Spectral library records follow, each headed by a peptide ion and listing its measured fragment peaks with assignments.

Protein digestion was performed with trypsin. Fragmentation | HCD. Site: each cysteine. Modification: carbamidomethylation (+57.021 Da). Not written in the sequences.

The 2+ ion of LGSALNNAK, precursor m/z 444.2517
<peaks>
* [70.066, 11%]
* [72.082, 11%]
* [73.048, 7%]
* [74.061, 3%]
* [84.045, 6%]
* [84.082, 17%] (imm K-17)
* [86.097, 100%] (imm L/I)
* [91.058, 21%]
* [101.071, 3%]
* [102.056, 3%]
* [103.076, 16%]
* [110.072, 4%]
* [120.081, 4%]
* [129.102, 19%] (y1-18)
* [130.087, 9%] (y1-17)
* [131.082, 4%]
* [136.076, 2%]
* [143.118, 8%] (a2)
* [145.061, 2%]
* [147.102, 6%]
* [147.113, 15%] (y1)
* [149.045, 5%]
* [159.077, 4%]
* [167.056, 19%]
* [171.113, 16%] (b2)
* [175.119, 4%]
* [196.144, 3%]
* [197.129, 6%]
* [198.088, 3%] (internal-GSA-18)
* [203.128, 3%]
* [214.155, 2%]
* [216.099, 3%] (internal-GSA)
* [218.150, 6%] (y2)
* [223.064, 3%]
* [225.043, 4%]
* [239.095, 7%]
* [239.151, 3%]
* [240.134, 6%] (b3-18)
* [244.166, 3%]
* [258.145, 3%] (b3)
* [260.197, 6%]
* [315.167, 2%] (y3-17)
* [332.194, 5%] (y3)
* [333.178, 3%]
* [341.019, 6%]
* [342.997, 4%]
* [359.029, 68%]
* [378.704, 4%] (y8-18(2+))
* [429.090, 3%]
* [429.211, 3%] (y4-17)
* [432.247, 2%]
* [435.259, 7%]
* [435.750, 9%]
* [436.247, 3%]
* [446.235, 8%] (y4)
* [503.287, 2%]
* [518.285, 2%]
* [559.321, 10%] (y5)
* [630.358, 4%] (y6)
* [631.365, 5%]
* [647.338, 4%]
* [717.388, 8%] (y7)
* [757.397, 2%]
* [774.410, 14%] (y8)
</peaks>
P(correct): 99%

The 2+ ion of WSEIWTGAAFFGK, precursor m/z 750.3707
<peaks>
* [110.072, 12%]
* [120.081, 55%] (imm F)
* [129.066, 5%] (internal-GA)
* [129.102, 21%] (y1-18)
* [130.065, 44%]
* [130.086, 11%] (y1-17)
* [132.081, 18%]
* [136.076, 21%]
* [141.102, 5%]
* [143.118, 12%]
* [147.113, 15%] (y1)
* [155.082, 6%]
* [156.080, 5%]
* [159.078, 5%]
* [159.092, 100%] (imm W)
* [170.060, 9%]
* [171.113, 5%]
* [171.149, 9%]
* [173.129, 5%]
* [175.119, 7%]
* [183.150, 13%]
* [186.124, 7%] (y2-18)
* [187.144, 31%]
* [197.128, 8%]
* [199.144, 5%]
* [199.181, 7%]
* [200.103, 8%] (internal-GAA)
* [201.123, 5%]
* [204.134, 24%] (y2)
* [211.144, 6%]
* [212.104, 10%]
* [215.139, 20%] (internal-EI-28)
* [217.082, 6%] (internal-SE)
* [228.113, 5%]
* [228.134, 4%]
* [231.115, 5%]
* [239.081, 7%]
* [243.133, 5%] (internal-EI)
* [246.123, 6%] (a2)
* [256.109, 16%] (b2-18)
* [257.091, 15%]
* [260.197, 4%]
* [274.119, 16%] (b2)
* [301.150, 5%] (internal-TGAA)
* [325.187, 7%]
* [330.166, 6%] (internal-SEI)
* [351.203, 28%] (y3)
* [368.124, 6%]
* [385.151, 46%] (b3-18)
* [386.146, 9%]
* [403.160, 25%] (b3)
* [448.220, 8%]
* [488.247, 6%]
* [498.274, 20%] (y4)
* [569.312, 11%] (y5)
* [640.339, 7%] (y6)
* [641.305, 6%]
* [697.369, 28%] (y7)
* [798.414, 27%] (y8)
* [984.491, 35%] (y9)
* [1097.567, 5%] (y10)
* [1098.571, 7%]
* [1226.605, 5%] (y11)
* [1313.651, 10%] (y12)
</peaks>
P(correct): 99%

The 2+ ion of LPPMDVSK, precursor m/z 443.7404
<peaks>
* [70.066, 67%] (imm P)
* [72.082, 25%] (imm V)
* [74.061, 3%]
* [84.045, 17%]
* [84.081, 12%] (imm K-17)
* [86.097, 100%] (imm L/I)
* [87.056, 9%]
* [88.040, 21%] (imm D)
* [98.061, 2%]
* [101.072, 11%]
* [102.056, 8%]
* [104.053, 3%] (imm M)
* [110.072, 9%]
* [120.081, 13%]
* [126.055, 3%]
* [129.102, 18%] (y1-18)
* [130.087, 10%] (y1-17)
* [136.076, 14%]
* [141.102, 7%]
* [147.113, 18%] (y1)
* [155.118, 15%]
* [157.134, 7%]
* [167.056, 2%]
* [175.119, 7%]
* [183.113, 19%]
* [183.149, 15%] (a2)
* [185.129, 7%]
* [185.165, 3%]
* [193.098, 4%]
* [200.140, 72%]
* [201.124, 3%]
* [211.109, 4%]
* [211.144, 7%] (b2)
* [218.150, 4%]
* [228.134, 17%]
* [230.113, 5%]
* [234.145, 2%] (y2)
* [239.095, 6%]
* [240.135, 3%]
* [243.134, 3%]
* [256.166, 4%]
* [260.197, 2%]
* [265.119, 4%]
* [275.171, 18%]
* [282.145, 3%]
* [299.171, 4%]
* [329.150, 3%]
* [333.213, 2%] (y3)
* [338.669, 3%] (y6(2+))
* [344.127, 7%] (internal-PMD)
* [346.183, 2%]
* [386.204, 4%]
* [387.197, 15%] (y7(2+))
* [391.725, 5%]
* [404.214, 10%]
* [415.202, 3%]
* [426.727, 5%]
* [448.243, 3%] (y4)
* [517.298, 9%]
* [556.320, 9%]
* [588.335, 17%]
* [659.373, 33%]
* [676.334, 18%] (y6)
* [782.446, 4%]
</peaks>
P(correct): 99%

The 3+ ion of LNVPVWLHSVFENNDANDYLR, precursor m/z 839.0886
<peaks>
* [173.056, 17%]
* [175.119, 22%] (y1)
* [183.113, 19%]
* [183.150, 7%]
* [190.083, 12%]
* [197.129, 15%] (internal-VP)
* [200.139, 14%] (a2)
* [201.124, 10%]
* [211.108, 21%] (b2-17)
* [215.139, 11%]
* [216.098, 16%]
* [217.135, 7%]
* [227.103, 14%]
* [228.134, 100%] (b2)
* [247.110, 13%]
* [251.151, 9%] (internal-LH)
* [254.150, 9%]
* [256.129, 8%]
* [276.168, 11%]
* [320.125, 9%]
* [327.203, 9%] (b3)
* [329.181, 10%]
* [355.198, 12%]
* [383.207, 21%] (internal-PVW)
* [413.183, 7%]
* [433.203, 7%]
* [451.265, 19%] (y3)
* [453.236, 9%]
* [525.784, 7%]
* [563.731, 8%]
* [613.371, 8%]
* [633.351, 11%] (internal-PVWLH)
* [668.321, 12%]
* [680.337, 8%] (y5)
* [702.369, 10%] (b12-18(2+))
* [707.410, 12%]
* [751.369, 25%] (y6)
* [781.393, 25%]
* [801.439, 9%]
* [808.400, 7%]
* [847.379, 11%] (y14(2+))
* [866.412, 15%] (y7)
* [894.490, 26%]
* [933.457, 10%]
* [966.481, 9%] (b17-18(2+))
* [979.443, 7%]
* [980.445, 8%] (y8)
* [996.971, 10%] (y16(2+))
* [1050.566, 14%]
* [1055.569, 8%]
* [1057.556, 19%]
* [1094.490, 12%] (y9)
* [1095.032, 24%] (y18(2+))
* [1140.586, 13%]
* [1158.587, 10%]
* [1175.586, 12%]
* [1286.667, 15%]
* [1307.642, 8%]
* [1352.692, 8%]
* [1370.590, 22%] (y11)
* [1371.611, 16%]
* [1556.698, 18%] (y13)
* [1557.712, 21%] (y13 isotope)
* [1693.768, 16%] (y14)
</peaks>
P(correct): 99%

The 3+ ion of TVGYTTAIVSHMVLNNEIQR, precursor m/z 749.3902
<peaks>
* [173.129, 100%] (a2)
* [175.119, 17%] (y1)
* [183.114, 18%] (b2-18)
* [199.181, 21%]
* [200.140, 25%]
* [201.124, 51%] (b2)
* [215.139, 20%]
* [216.098, 38%]
* [227.175, 16%]
* [228.135, 13%]
* [229.119, 29%]
* [243.134, 28%]
* [258.145, 15%] (b3)
* [260.196, 19%]
* [287.135, 23%]
* [356.219, 26%]
* [400.221, 14%]
* [426.199, 19%]
* [475.289, 37%]
* [491.260, 15%]
* [496.252, 17%]
* [497.236, 40%]
* [499.294, 20%]
* [514.261, 24%]
* [586.320, 14%]
* [587.332, 48%]
* [599.370, 16%]
* [603.348, 30%]
* [609.336, 25%]
* [610.327, 20%]
* [627.345, 36%]
* [628.340, 17%]
* [702.416, 26%]
* [722.421, 12%]
* [723.413, 13%]
* [817.446, 23%]
* [818.424, 30%]
* [837.454, 19%]
* [838.439, 13%]
* [844.456, 20%]
* [855.459, 30%]
* [886.472, 16%] (y7)
* [913.467, 17%]
* [914.454, 15%]
* [917.478, 23%]
* [932.469, 32%]
* [981.512, 27%]
* [985.545, 23%] (y8)
* [1023.534, 25%] (y18(2+))
* [1024.028, 35%] (y18(2+) isotope)
* [1024.514, 14%]
* [1026.590, 15%]
* [1030.567, 16%]
* [1046.510, 30%]
* [1099.561, 20%] (y9-17)
* [1100.559, 20%] (y9-17 isotope)
* [1116.584, 21%] (y9)
* [1130.536, 15%]
* [1147.559, 37%]
* [1173.659, 16%]
* [1253.649, 13%] (y10)
* [1276.600, 12%]
* [1340.670, 30%] (y11)
* [1439.746, 18%] (y12)
</peaks>
P(correct): 99%

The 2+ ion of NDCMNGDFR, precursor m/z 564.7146
<peaks>
* [84.045, 20%]
* [84.082, 14%]
* [86.097, 100%]
* [87.056, 20%] (a1)
* [88.040, 37%] (imm D)
* [101.071, 16%]
* [102.055, 8%]
* [104.054, 11%] (imm M)
* [110.072, 20%]
* [116.017, 5%]
* [120.081, 23%] (imm F)
* [129.103, 16%]
* [130.087, 8%]
* [133.043, 26%] (imm C(cam))
* [133.061, 5%]
* [136.076, 19%]
* [143.045, 4%]
* [147.113, 14%]
* [157.061, 5%]
* [158.093, 9%] (y1-17)
* [171.076, 8%]
* [173.129, 10%]
* [175.119, 22%] (y1)
* [183.149, 21%]
* [184.071, 12%]
* [185.056, 10%]
* [187.145, 11%]
* [189.087, 9%]
* [202.082, 13%] (a2)
* [211.144, 6%]
* [212.066, 7%] (b2-18)
* [215.139, 22%]
* [216.081, 5%]
* [219.116, 6%]
* [230.078, 19%] (b2)
* [243.134, 6%]
* [254.149, 5%]
* [262.150, 4%]
* [264.083, 5%]
* [272.161, 5%]
* [276.065, 7%]
* [284.160, 6%]
* [288.204, 6%]
* [294.181, 6%]
* [299.098, 7%]
* [310.178, 4%]
* [322.188, 69%] (y2)
* [373.082, 6%] (b3-17)
* [390.109, 12%] (b3)
* [414.720, 25%]
* [494.234, 10%] (y4)
* [544.285, 14%]
* [591.253, 8%] (y5-17)
* [608.280, 29%] (y5)
* [618.296, 30%]
* [627.297, 4%]
* [726.363, 8%]
* [731.386, 11%]
* [739.319, 24%] (y6)
* [811.398, 4%]
* [828.432, 44%]
* [886.394, 7%]
* [899.348, 22%] (y7)
* [1024.357, 17%]
</peaks>
P(correct): 99%